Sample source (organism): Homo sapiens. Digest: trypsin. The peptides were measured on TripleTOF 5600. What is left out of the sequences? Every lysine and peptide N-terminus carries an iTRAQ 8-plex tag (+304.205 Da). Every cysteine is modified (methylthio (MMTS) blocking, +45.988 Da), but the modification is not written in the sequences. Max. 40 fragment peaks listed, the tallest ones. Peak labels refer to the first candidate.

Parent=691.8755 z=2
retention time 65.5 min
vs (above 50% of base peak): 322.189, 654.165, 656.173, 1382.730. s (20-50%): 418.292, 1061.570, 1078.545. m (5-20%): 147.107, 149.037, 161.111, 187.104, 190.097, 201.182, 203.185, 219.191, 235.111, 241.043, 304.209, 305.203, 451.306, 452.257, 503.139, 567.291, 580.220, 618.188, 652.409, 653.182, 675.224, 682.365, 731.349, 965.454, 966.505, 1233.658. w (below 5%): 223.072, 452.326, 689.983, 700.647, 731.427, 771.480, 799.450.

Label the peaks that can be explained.
ion	m/z
y2	322.189
y5	731.349
y7	965.454
b1	418.292
b3	652.409
b4	799.450
b6	1061.570

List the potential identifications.
LSFFFDFR - 90%

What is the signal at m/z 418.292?
The ion at m/z 418.292 is b1, corresponding to the first residue (L), charge 1+.

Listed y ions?
y2, y5 and y7.